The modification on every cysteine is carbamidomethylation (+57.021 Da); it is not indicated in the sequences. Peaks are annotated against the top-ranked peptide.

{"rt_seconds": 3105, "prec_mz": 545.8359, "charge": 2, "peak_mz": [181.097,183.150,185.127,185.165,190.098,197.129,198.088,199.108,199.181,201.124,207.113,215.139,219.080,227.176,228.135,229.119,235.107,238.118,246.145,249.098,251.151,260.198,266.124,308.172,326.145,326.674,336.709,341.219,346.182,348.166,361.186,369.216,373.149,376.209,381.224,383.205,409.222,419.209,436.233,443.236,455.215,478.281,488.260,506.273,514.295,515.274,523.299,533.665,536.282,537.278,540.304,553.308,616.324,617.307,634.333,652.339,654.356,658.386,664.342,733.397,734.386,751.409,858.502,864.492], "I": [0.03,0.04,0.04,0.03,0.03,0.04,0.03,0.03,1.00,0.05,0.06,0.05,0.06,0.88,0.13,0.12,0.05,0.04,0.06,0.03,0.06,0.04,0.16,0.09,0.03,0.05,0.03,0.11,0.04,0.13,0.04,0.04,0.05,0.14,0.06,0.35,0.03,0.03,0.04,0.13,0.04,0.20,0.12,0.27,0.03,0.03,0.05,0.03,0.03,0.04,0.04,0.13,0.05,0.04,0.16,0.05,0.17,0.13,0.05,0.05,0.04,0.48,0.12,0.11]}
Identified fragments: 246.145 y2 | 383.205 y3 | 553.308 y5 | 654.356 y6 | 751.409 y7 | 376.209 y7++ | 864.492 y8 | 227.176 b2 | 228.135 y2-H2O | 229.119 y2-NH3 | 536.282 y5-NH3 | 733.397 y7-H2O | 734.386 y7-NH3 | 199.181 a2 | 181.097 int PT-H2O | 199.108 int PT | 251.151 int LH | 266.124 int HQ | 308.172 int GLH | 369.216 int IPTG | 409.222 int TGLH | 436.233 int GLHQ | 506.273 int PTGLH | 634.333 int PTGLHQ
Proposed sequence: LLIPTGLHQV
How sure: secure
Alternative assignments: -
PTMs: none
Monoisotopic mass: 1089.6546 Da
Matched intensity: 67%
Cleavages seen: 6 of 9
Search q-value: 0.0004
Termini: one end was not made by the enzyme
Residues whose order the peaks leave open: G6-L7, Q9-V10

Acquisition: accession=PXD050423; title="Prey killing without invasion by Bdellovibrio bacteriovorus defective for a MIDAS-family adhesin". Experimental condition: organism: Escherichia coli prey with Bdellovibrio bacteriovorus predator; strain: B. bacteriovorus HD100 Δbd0875 on E. coli S17-1; material: empty bdelloplasts enriched by Percoll gradient; genotype: predator deletion of bd0875 (MIDAS adhesin). The digestion used trypsin. For these measurements the instrument was Q Exactive and fragmentation was done by HCD.